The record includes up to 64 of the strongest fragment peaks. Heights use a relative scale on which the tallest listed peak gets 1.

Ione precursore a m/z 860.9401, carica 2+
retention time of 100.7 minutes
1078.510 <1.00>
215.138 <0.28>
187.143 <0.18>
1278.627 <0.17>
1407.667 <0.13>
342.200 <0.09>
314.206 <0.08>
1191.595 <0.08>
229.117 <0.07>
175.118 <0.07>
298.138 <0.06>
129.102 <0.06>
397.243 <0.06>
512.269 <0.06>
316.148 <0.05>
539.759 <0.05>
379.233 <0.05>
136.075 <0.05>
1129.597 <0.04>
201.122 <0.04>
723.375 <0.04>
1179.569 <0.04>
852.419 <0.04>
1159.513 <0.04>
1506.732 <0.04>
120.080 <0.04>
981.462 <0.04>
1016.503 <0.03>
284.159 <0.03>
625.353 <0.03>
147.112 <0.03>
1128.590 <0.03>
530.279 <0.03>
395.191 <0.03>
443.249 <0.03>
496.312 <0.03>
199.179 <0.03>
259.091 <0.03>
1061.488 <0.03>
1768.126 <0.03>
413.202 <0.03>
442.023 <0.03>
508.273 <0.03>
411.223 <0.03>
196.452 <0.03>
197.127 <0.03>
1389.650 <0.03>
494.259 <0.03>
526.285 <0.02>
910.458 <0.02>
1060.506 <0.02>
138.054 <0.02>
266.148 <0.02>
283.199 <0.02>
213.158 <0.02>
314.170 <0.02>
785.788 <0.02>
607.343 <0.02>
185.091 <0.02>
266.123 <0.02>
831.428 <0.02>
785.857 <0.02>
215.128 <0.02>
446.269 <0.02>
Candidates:
#1 TLVESLPEENYASLR - 99%
Monoisotopic mass: 1719.8679 Da
Precursor mass error: -1.3 ppm
Matched intensity: 74%
Bond coverage: 10 of 14
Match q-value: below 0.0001
Protein: Rho GTPase activating protein 1 (ARHGAP1, A0A671YF48)
Position in protein: 352-366
Taxon: Sparus aurata
Measured neutral mass: 1719.866 Da
Order not fixed by the main ion series: T1-L2, N10-Y11, A12-L14
Peak labels:
m/z 136.075: immonium Y
m/z 175.118: y1
m/z 187.143: a2
m/z 197.127: b2-H2O
m/z 201.122: SL internal
m/z 213.158: LV internal
m/z 215.138: b2
m/z 229.117: VE internal
m/z 259.091: EE internal
m/z 298.138: VES-H2O internal
m/z 314.206: b3
m/z 316.148: VES internal
m/z 342.200: LVE internal
m/z 443.249: b4
m/z 446.269: y4
m/z 512.269: b5-H2O
m/z 530.279: b5
m/z 539.759: y9(2+)
m/z 625.353: b6-H2O
m/z 723.375: y6
m/z 852.419: y7
m/z 981.462: y8
m/z 1060.506: y9-H2O
m/z 1061.488: y9-NH3
m/z 1078.510: y9
m/z 1191.595: y10
m/z 1278.627: y11
m/z 1389.650: y12-H2O
m/z 1407.667: y12
m/z 1506.732: y13

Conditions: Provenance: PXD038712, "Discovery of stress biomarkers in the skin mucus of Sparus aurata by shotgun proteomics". Organism of origin: Sparus aurata. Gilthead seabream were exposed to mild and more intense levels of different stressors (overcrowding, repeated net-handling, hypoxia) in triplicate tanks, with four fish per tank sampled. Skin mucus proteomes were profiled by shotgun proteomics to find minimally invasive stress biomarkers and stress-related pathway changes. Conditions of this sample: material: skin mucus; treatment: repeated net-handling. Digestion of the proteins employed trypsin. Spectra from Q Exactive.